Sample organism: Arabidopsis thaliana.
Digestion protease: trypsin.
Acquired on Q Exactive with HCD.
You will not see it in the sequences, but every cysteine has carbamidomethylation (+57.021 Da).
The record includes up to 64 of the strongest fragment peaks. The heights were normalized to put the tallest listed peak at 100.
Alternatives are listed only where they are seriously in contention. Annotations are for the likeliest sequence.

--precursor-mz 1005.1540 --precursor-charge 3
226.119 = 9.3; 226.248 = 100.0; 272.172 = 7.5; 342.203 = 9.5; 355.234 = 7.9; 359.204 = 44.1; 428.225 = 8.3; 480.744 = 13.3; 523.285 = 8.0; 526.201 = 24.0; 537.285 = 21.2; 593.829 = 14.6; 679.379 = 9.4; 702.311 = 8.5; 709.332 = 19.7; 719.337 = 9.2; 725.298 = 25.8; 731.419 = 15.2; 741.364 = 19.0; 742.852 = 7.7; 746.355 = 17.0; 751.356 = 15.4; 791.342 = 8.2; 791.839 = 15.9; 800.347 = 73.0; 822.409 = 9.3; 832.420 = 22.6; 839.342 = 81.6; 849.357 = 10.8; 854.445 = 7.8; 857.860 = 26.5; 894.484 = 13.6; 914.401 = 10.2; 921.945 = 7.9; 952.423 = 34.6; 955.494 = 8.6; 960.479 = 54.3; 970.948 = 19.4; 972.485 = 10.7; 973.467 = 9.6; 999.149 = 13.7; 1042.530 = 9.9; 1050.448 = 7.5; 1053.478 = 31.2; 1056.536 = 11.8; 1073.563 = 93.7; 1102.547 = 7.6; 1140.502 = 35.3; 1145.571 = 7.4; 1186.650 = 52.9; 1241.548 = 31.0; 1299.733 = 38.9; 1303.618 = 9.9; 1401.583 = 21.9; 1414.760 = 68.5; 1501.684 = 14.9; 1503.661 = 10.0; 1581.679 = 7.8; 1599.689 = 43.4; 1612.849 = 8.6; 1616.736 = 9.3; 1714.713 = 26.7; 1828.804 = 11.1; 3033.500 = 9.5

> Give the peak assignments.
int. IID at 342.20, int. LQI at 355.23, y3 at 359.20, y4-98 at 428.23, b8(2+) at 480.74, y4 at 526.20, b9(2+) at 537.29, b10(2+) at 593.83, b6-17 at 702.31, b6 at 719.34, y6 at 725.30, y7-98 at 741.36, y14-98(2+) at 751.36, y14-18(2+) at 791.34, y14-17(2+) at 791.84, y14(2+) at 800.35, b7 at 832.42, y7 at 839.34, y8-98 at 854.45, y15(2+) at 857.86, y16(2+) at 914.40, y8 at 952.42, y9-98 at 955.49, b8 at 960.48, y17(2+) at 970.95, precursor-98(3+) at 972.49, precursor-18(3+) at 999.15, y10-98 at 1042.53, y9 at 1053.48, b9-17 at 1056.54, b9 at 1073.56, y10 at 1140.50, b10 at 1186.65, y11 at 1241.55, b11 at 1299.73, y12-98 at 1303.62, y12 at 1401.58, b12 at 1414.76, y14-18 at 1581.68, y14 at 1599.69, b14 at 1612.85, y15-98 at 1616.74, y15 at 1714.71

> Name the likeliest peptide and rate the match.
* AKEENFLQIIIDPTCTSTINAQS[Phospho]PSR (near certain)

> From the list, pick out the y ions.
y3, y4, y6, y7, y8, y9, y10, y11, y12, y14, y15, y16 and y17.

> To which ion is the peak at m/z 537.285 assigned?
m/z 537.285 is labelled b9(2+), which refers to the first 9 residues (AKEENFLQI), charge 2+.

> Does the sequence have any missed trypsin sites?
The enzyme failed to cut after K2, giving a count of 1.

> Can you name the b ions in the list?
b6, b7, b8, b9, b10, b11, b12 and b14.